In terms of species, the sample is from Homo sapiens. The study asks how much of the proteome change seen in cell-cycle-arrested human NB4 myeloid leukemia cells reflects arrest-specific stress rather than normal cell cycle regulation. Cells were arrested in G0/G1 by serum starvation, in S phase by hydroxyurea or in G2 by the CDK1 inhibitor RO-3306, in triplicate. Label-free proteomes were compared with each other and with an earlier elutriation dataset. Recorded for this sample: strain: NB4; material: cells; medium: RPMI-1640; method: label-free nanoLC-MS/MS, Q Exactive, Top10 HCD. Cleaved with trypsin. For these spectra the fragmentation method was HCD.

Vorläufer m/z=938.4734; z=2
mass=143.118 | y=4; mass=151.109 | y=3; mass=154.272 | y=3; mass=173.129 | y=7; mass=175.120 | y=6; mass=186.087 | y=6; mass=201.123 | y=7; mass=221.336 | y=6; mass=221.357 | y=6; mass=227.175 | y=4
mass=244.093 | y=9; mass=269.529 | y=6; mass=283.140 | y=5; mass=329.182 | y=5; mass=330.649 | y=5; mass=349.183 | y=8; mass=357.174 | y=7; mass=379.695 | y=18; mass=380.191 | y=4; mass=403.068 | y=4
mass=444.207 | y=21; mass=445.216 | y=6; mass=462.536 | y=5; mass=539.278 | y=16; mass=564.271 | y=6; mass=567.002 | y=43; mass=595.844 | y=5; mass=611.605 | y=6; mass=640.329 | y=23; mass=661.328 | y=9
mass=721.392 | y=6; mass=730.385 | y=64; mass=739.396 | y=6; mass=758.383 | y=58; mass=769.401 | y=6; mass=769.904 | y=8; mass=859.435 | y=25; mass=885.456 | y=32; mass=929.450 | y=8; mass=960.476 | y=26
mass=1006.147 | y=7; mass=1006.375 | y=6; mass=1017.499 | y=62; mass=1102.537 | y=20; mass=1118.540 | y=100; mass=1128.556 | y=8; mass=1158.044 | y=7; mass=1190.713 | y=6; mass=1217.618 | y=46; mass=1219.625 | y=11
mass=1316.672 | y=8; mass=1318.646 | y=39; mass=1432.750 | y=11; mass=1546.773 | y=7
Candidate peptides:
#1 SIQDLTVTGTEPGQVSSR via the M+1 peak (fairly high)
Molecular formula: C77H131N23O31; Theoretical neutral mass: 1873.9381 Da; Intensity explained: 64%; Species: Homo sapiens; Neutral mass: 1874.932 Da (M+1 peak)
Marked peaks: a2 at 173.129; y1 at 175.120; int. GQ at 186.087; b2 at 201.123; int. QD at 244.093; int. PGQ at 283.140; b3 at 329.182; y3 at 349.183; int. IQD at 357.174; b4 at 444.207; b5-H2O at 539.278; b6-H2O at 640.329; y7 at 730.385; b7-H2O at 739.396; y8 at 859.435; y17-H2O++ at 885.456; y9 at 960.476; y10 at 1017.499; y11 at 1118.540; b11-NH3 at 1128.556; y12 at 1217.618; y13 at 1318.646; y15 at 1546.773